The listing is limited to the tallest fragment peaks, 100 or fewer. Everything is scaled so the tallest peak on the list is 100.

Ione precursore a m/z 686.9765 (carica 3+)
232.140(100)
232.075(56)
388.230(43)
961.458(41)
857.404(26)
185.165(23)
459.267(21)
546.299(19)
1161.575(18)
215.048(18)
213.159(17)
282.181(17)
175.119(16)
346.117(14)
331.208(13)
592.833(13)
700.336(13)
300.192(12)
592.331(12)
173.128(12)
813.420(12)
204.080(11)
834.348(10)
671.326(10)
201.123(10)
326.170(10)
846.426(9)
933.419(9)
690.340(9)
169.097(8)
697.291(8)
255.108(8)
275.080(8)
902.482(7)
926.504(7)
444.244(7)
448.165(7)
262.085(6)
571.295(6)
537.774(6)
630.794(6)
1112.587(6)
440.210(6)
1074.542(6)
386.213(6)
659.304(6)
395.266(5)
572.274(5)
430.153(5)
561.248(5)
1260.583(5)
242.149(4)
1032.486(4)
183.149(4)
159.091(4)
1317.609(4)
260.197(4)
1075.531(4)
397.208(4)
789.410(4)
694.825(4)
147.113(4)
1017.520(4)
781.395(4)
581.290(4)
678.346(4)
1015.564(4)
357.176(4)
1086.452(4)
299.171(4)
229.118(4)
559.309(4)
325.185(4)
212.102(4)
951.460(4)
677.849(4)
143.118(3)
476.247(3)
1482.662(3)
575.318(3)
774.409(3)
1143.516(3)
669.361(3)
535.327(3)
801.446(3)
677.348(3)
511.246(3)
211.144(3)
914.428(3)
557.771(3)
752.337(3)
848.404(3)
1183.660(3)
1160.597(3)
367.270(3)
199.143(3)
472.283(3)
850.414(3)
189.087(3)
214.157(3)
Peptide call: AC(cam)NPLDAGPMVVHC(triox)SAGVGR
Posterior probability: 90%
Chemical formula: C82H135N27O29S3; Monoisotopic mass: 2057.9081 Da; Precursor error: -0.2 ppm; Protein match: Receptor-type tyrosine-protein phosphatase F (PTPRF, P10586); Position in protein: 1535-1554; Taxon: Homo sapiens; Neutral mass: 2057.908 Da; Order taken from the database: A1-C2, P4-L5, P9-M10
Ion assignments: y1 = 175.119, y2 = 232.140, y3 = 331.208, y4 = 388.230, y5 = 459.267, y6 = 546.299, y7 = 697.291, y8 = 834.348, y9 = 933.419, y10 = 1032.486, y12 = 1260.583, y12++ = 630.794, y13 = 1317.609, y13++ = 659.304, y14++ = 694.825, y15++ = 752.337, y17++ = 857.404, y18++ = 914.428, b2 = 232.075, b3 = 346.117, y17-H2O++ = 848.404, a2 = 204.080, int. PL-CO = 183.149, int. VV = 199.143, int. LD-CO = 201.123, int. PL = 211.144, int. NP = 212.102, int. LD = 229.118, int. C(cam)N = 275.080, int. NPL = 325.185, int. PLD = 326.170, int. LDAG = 357.176, int. PLDA = 397.208

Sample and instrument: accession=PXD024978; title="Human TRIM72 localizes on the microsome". The sample material stems from Homo sapiens. Experimental condition: strain: HEK293T; material: TRIM72-bound microvesicle fraction (size exclusion chromatography); genotype: overexpression of 2xStrep-tagged human TRIM72; time: 48 h after transfection; extract: streptactin affinity purification and size exclusion fraction, FASP digest. Digest: trypsin. Data were collected with HCD fragmentation on Q Exactive.